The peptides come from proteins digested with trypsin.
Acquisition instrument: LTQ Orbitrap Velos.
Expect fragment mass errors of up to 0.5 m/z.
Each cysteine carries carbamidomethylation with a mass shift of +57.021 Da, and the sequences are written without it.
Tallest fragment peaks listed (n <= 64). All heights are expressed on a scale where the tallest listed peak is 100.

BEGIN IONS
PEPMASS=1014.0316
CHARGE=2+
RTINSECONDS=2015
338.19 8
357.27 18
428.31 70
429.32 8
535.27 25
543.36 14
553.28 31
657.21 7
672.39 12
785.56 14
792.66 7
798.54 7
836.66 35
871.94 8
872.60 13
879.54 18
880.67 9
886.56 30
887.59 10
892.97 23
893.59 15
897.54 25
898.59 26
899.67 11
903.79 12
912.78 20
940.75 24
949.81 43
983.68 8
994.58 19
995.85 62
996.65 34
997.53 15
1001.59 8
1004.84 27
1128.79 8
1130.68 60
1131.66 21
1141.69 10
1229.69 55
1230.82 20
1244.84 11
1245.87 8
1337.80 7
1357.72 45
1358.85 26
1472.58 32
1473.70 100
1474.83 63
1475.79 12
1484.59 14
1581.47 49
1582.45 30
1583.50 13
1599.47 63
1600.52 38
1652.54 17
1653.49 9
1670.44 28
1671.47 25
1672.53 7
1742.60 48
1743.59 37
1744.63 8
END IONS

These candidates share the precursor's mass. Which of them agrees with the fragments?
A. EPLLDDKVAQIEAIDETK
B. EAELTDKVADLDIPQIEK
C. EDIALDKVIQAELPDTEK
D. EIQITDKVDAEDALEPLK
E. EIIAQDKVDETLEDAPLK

E; EIIAQDKVDETLEDAPLK.

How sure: 99%
Fragment ions:
| m/z | ion |
|---|---|
| 338.19 | b_3-H2O |
| 357.27 | y_3 |
| 428.31 | y_4 |
| 429.32 | y_4 isotope |
| 543.36 | y_5 |
| 672.39 | y_6 |
| 785.56 | y_7 |
| 798.54 | b_7 |
| 836.66 | y_15++ |
| 879.54 | b_8-H2O |
| 880.67 | b_8-H2O isotope |
| 886.56 | y_8 |
| 887.59 | y_8 isotope |
| 892.97 | y_16++ |
| 897.54 | b_8 |
| 949.81 | y_17++ |
| 994.58 | b_9-H2O |
| 1004.84 | parent-H2O++ |
| 1130.68 | y_10 |
| 1131.66 | y_10 isotope |
| 1141.69 | b_10 |
| 1229.69 | y_11 |
| 1230.82 | y_11 isotope |
| 1337.80 | b_12-H2O |
| 1357.72 | y_12 |
| 1358.85 | y_12 isotope |
| 1472.58 | y_13 |
| 1484.59 | b_13 |
| 1599.47 | b_14 |
| 1600.52 | b_14 isotope |